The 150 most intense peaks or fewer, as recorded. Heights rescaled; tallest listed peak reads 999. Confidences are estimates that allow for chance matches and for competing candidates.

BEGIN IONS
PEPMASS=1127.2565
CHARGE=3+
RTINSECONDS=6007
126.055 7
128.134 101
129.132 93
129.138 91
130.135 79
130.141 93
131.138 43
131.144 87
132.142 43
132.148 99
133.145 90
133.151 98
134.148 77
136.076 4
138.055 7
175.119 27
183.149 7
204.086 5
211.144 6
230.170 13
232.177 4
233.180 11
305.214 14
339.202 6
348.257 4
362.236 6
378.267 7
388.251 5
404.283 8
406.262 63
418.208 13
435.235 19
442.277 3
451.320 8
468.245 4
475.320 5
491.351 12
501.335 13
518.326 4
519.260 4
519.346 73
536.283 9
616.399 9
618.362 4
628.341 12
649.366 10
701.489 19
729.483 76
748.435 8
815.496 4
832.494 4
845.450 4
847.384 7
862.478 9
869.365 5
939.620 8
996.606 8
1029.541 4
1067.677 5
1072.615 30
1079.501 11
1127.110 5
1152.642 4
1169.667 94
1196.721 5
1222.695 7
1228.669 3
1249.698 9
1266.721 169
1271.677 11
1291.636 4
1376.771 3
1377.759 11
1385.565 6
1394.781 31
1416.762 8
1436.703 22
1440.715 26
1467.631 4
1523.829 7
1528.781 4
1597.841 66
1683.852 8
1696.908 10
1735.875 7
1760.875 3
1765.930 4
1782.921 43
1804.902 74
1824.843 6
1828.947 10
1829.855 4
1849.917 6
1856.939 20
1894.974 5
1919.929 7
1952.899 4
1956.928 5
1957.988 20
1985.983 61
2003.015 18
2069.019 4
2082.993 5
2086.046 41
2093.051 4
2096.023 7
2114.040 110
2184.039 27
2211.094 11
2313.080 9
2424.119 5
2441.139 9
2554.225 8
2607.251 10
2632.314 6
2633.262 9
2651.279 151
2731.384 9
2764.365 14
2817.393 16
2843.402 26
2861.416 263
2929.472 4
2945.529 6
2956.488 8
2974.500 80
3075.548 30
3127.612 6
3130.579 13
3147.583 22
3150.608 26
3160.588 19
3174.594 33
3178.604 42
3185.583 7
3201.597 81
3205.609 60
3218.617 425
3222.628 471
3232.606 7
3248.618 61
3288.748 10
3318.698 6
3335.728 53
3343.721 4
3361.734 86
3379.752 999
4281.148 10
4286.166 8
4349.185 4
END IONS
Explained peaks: y(1) +R at 175.119 | y(3) +PY at 435.235 | y(4) +T at 536.283 | y(5) +L at 649.366 | y(6) +V at 748.435 | y(7) +N at 862.478 | y(9) +PL at 1072.615 | y(10) +P at 1169.667 | y(11) +P at 1266.721 | y(12) +Q at 1394.781 | y(13) +E at 1523.829 | y(14) +C[+57.0215] at 1683.852 | y(15) +V at 1782.921 | y(16) +D[+21.9819] at 1919.929 | y(17) +Y at 2082.993 | y(18) +T at 2184.039 | y(19) +E at 2313.080 | y(20) +Q at 2441.139 | y(21) +L at 2554.225 | y(22) +P at 2651.279 | y(23) +I at 2764.365 | y(24) +P at 2861.416 | y(25) +L at 2974.500 | b(1) +[+304.2071]-T at 406.262 | b(2) +L at 519.346 | b(3) +P at 616.399 | b(4) +I at 729.483 | b(6) +PL at 939.620 | b(7) +Q at 1067.677 | b(8) +E at 1196.721 | b(11) +TYD[+21.9819] at 1597.841 | b(12) +V at 1696.908 | b(13) +C[+57.0215] at 1856.939 | b(14) +E at 1985.983 | b(15) +Q at 2114.040 | b(16) +P at 2211.094 | b(20) at 2632.314 | b(21) +V at 2731.384 | b(23) +LT at 2945.529 | y(3)-NH3 at 418.208 | y(4)-NH3 at 519.260 | y(7)-NH3 at 845.450 | y(10)-NH3 at 1152.642 | y(11)-NH3 at 1249.698 | y(12)-H2O at 1376.771 | y(12)-NH3 at 1377.759 | y(20)-NH3 at 2424.119 | y(22)-H2O at 2633.262 | y(24)-H2O at 2843.402 | y(25)-H2O at 2956.488 | b(2)-H2O at 501.335 | b(15)-H2O at 2096.023 | a(1) at 378.267 | a(2) at 491.351 | a(4) at 701.489 | a(13) at 1828.947 | a(14) at 1957.988 | a(15) at 2086.046 | parent at 3379.752 | internal PLQ at 339.202 | internal PLQE at 468.245 | internal PPPLNV at 618.362 | immonium Y at 136.076 | intact tag at 305.214 | reporter at 128.134 | reporter at 129.132 | reporter at 129.138 | reporter at 130.135 | reporter at 130.141 | reporter at 131.138 | reporter at 131.144 | reporter at 132.142 | reporter at 132.148 | reporter at 133.145 | reporter at 133.151 | reporter at 134.148
Peptide matches:
1. [+304.2071]-TLPIPLQETYDVC[+57.0215]EQPPPLNVLTPYR, carrying a sodium ion in place of a proton (+21.982 Da) at an undetermined site (fairly high)
Protein match: Actin-binding protein WASF1 (Wasf1, Q5BJU7); Protein positions: 116-141; Organism: Rattus norvegicus

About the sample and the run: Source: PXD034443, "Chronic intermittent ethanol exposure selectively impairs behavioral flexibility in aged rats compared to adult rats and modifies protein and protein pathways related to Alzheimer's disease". This sample is of Rattus norvegicus origin. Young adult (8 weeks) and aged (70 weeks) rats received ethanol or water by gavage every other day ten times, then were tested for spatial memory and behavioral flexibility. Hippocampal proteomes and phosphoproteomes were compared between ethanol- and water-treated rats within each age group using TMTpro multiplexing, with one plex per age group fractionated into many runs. Sample conditions: material: hippocampus; time: aged (70 weeks old at start); tmt mix: ethanol gavage and water gavage rats; fraction: 6. Cleaved with trypsin. MS used: Q Exactive HF.